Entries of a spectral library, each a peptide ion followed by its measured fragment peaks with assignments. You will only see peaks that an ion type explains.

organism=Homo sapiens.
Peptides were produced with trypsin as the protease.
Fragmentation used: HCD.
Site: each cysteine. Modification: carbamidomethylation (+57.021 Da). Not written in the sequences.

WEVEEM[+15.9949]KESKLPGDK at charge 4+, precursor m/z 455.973
102.055 : 178 <Imm-E> | 129.102 : 899 <y1-H2O> |
130.086 : 243 <y1-NH3> | 147.113 : 355 <y1> |
159.092 : 547 <Imm-W> | 208.610 : 326 <y4²⁺> |
262.139 : 89 <y2> | 265.152 : 64 <y5²⁺> |
270.108 : 198 <internal PGD> | 316.129 : 106 <b2> |
319.161 : 184 <y3> | 372.717 : 64 <y7²⁺> |
398.204 : 63 <y4-H2O> | 416.213 : 999 <y4> |
671.849 : 57 <y12-CH4SO²⁺> | 703.846 : 104 <y12²⁺> |
744.418 : 58 <y7>
Estimated confidence: 0.99

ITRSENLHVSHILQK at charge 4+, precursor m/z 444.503
101.071 : 128 <Imm-Q> | 102.055 : 252 <Imm-E> |
110.071 : 999 <Imm-H> | 129.102 : 844 <y1-H2O> |
130.086 : 335 <y1-NH3> | 147.113 : 439 <y1> |
197.128 : 144 <b2-H2O> | 215.139 : 112 <b2> |
217.081 : 218 <internal SE> | 242.150 : 117 <internal LQ> |
257.160 : 157 <y2-H2O> | 258.144 : 272 <y2-NH3> |
275.170 : 128 <y2> | 338.181 : 82 <internal SHI> |
388.254 : 245 <y3> | 476.253 : 172 <b8²⁺> |
481.282 : 158 <y8²⁺> | 501.338 : 106 <y4> |
525.784 : 91 <b9²⁺> | 554.640 : 295 <y14³⁺> |
560.296 : 109 <b10-H2O²⁺> | 569.305 : 223 <b10²⁺> |
587.317 : 115 <b5> | 628.830 : 162 <b11-H2O²⁺> |
637.832 : 296 <b11²⁺> | 673.362 : 104 <a6> |
694.372 : 88 <b12²⁺> | 701.356 : 296 <b6> |
725.431 : 117 <y6> | 814.437 : 156 <b7>
Estimated confidence: 0.99

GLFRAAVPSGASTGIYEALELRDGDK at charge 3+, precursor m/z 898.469
120.081 : 94 <Imm-F> | 129.102 : 154 <y1-H2O> |
130.086 : 87 <y1-NH3> | 136.076 : 272 <Imm-Y> |
147.113 : 182 <y1> | 224.103 : 53 <internal PSG-H2O> |
242.113 : 54 <internal PSG> | 293.113 : 89 <internal YE> |
313.150 : 96 <internal PSGA> | 319.161 : 173 <y3> |
364.150 : 57 <internal YEA> | 400.182 : 61 <internal PSGAS> |
434.189 : 63 <y4> | 469.764 : 61 <b10-H2O²⁺> |
478.769 : 67 <b10²⁺> | 508.771 : 120 <y9²⁺> |
514.288 : 182 <b11²⁺> | 557.803 : 66 <b12²⁺> |
573.293 : 83 <y10²⁺> | 599.326 : 85 <b6-NH3> |
616.359 : 88 <b6> | 627.833 : 289 <b14-H2O²⁺> |
636.838 : 137 <b14²⁺> | 654.825 : 241 <y11²⁺> |
687.433 : 79 <a7> | 693.382 : 76 <b15²⁺> |
703.374 : 236 <y6> | 711.368 : 59 <y12²⁺> |
715.424 : 999 <b7> | 739.878 : 97 <y13²⁺> |
790.402 : 106 <y14²⁺> | 832.414 : 255 <y7> |
892.467 : 82 <precursor-H2O³⁺> | 892.797 : 156 <precursor-NH3³⁺> |
945.499 : 270 <y8> | 956.533 : 100 <b10> |
989.989 : 117 <y19²⁺> | 999.501 : 53 <y9-NH3> |
1016.536 : 372 <y9> | 1027.569 : 213 <b11> |
1114.600 : 130 <b12> | 1127.572 : 58 <y10-H2O> |
1145.579 : 352 <y10> | 1188.121 : 148 <b23²⁺> |
1215.649 : 78 <b13> | 1272.668 : 351 <b14> |
1274.151 : 104 <b25²⁺> | 1274.652 : 204 <b25²⁺ isotope> |
1308.644 : 585 <y11> | 1357.762 : 83 <a15> |
1385.754 : 186 <b15> | 1421.726 : 70 <y12> |
1478.749 : 186 <y13> | 1579.808 : 62 <y14>
Estimated confidence: 0.99

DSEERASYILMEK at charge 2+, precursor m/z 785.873
101.108 : 43 <Imm-K> | 102.055 : 115 <Imm-E> |
104.053 : 226 <Imm-M> | 129.102 : 478 <y1-H2O> |
130.086 : 361 <y1-NH3> | 136.075 : 137 <Imm-Y> |
147.113 : 713 <y1> | 233.096 : 47 <internal ME-CO> |
245.132 : 56 <internal LM> | 258.145 : 574 <y2-H2O> |
261.091 : 100 <internal ME> | 276.155 : 589 <y2> |
407.195 : 596 <y3> | 460.689 : 96 <b8-H2O²⁺> |
469.693 : 113 <b8²⁺> | 520.279 : 346 <y4> |
526.238 : 188 <b9²⁺> | 555.802 : 84 <y9²⁺> |
582.782 : 59 <b10²⁺> | 617.253 : 52 <b5> |
620.326 : 232 <y10²⁺> | 633.362 : 51 <y5> |
728.358 : 512 <y12²⁺> | 775.327 : 56 <b7> |
776.868 : 230 <precursor-H2O²⁺> | 777.355 : 177 <precursor-NH3²⁺> |
938.382 : 449 <b8> | 1051.467 : 892 <b9> |
1136.560 : 207 <a10> | 1164.551 : 999 <b10> |
1267.595 : 210 <a11> | 1295.592 : 677 <b11> |
1396.644 : 130 <a12> | 1424.633 : 510 <b12>
Estimated confidence: 0.99

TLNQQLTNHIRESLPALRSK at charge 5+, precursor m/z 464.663
101.071 : 126 <Imm-Q> | 110.071 : 63 <Imm-H> |
129.102 : 220 <y1-H2O> | 130.086 : 42 <y1-NH3> |
147.113 : 80 <y1> | 173.128 : 93 <internal SL-CO> |
187.144 : 999 <a2> | 201.123 : 57 <internal SL> |
215.139 : 134 <b2> | 243.108 : 87 <internal NQ> |
336.213 : 397 <y6²⁺> | 469.611 : 55 <y12³⁺> |
503.334 : 78 <y4> | 507.625 : 60 <y13³⁺> |
541.312 : 128 <y14³⁺> | 574.369 : 127 <y5> |
579.004 : 121 <y15³⁺> | 621.683 : 48 <y16³⁺> |
671.420 : 431 <y6> | 703.913 : 69 <y12²⁺> |
760.927 : 57 <y13²⁺> | 811.458 : 100 <y14²⁺>
Estimated confidence: 0.99